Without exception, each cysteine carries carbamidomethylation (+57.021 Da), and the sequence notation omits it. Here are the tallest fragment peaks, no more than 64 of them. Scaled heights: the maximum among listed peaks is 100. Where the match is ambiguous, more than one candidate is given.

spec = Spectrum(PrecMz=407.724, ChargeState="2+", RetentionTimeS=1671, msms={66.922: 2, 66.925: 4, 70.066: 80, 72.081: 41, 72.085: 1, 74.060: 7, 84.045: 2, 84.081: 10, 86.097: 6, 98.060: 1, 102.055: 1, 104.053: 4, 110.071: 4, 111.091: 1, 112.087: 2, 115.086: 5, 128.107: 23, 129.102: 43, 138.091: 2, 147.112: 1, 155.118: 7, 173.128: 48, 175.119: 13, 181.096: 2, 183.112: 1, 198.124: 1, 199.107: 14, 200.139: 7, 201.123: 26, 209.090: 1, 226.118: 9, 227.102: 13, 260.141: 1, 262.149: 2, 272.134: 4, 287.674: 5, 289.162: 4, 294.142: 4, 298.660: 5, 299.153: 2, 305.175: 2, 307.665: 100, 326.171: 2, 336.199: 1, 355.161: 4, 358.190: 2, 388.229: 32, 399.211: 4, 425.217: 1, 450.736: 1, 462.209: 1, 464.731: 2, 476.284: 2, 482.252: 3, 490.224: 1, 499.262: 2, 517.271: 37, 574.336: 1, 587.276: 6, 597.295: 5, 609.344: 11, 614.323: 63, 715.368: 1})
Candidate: VTPEVNR
Confidence: very high
Modifications: none
Elemental formula: C34H59N11O12
Theoretical neutral mass: 813.4345 Da
Protein match: Sciellin (Scel, Q9EQG3)
Location: 350-356
Protein's organism: Mus musculus
Neutral mass: 813.433 Da
Order not shown by the fragments: none
Peak labels: 70.066 is imm(P), 72.081 is imm(V), 74.060 is imm(T), 84.045 is imm(E-H2O), 102.055 is imm(E), 112.087 is imm(R-NH3), 173.128 is a2, 175.119 is y1, 181.096 is internal TP-H2O, 183.112 is b2-H2O, 199.107 is internal TP, 201.123 is b2, 209.090 is internal PE-H2O, 227.102 is internal PE, 272.134 is y2-NH3, 289.162 is y2, 298.660 is y5-H2O++, 299.153 is y5-NH3++, 307.665 is y5++, 326.171 is internal PEV, 358.190 is y6++, 388.229 is y3, 399.211 is precursor-NH3++, 499.262 is y4-H2O, 517.271 is y4, 597.295 is y5-NH3, 614.323 is y5, 715.368 is y6

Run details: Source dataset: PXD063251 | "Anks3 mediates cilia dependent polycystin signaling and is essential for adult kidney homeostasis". The sample originates from Mus musculus. The sample: strain: Pkd1 flox/flox; Pax8rtTA; TetOCre; material: primary kidney cell culture; extract: anti-Anks3 immunoprecipitate, 75 kDa gel band. Proteins were cut into peptides with trypsin. Spectrometer: Q Exactive Plus.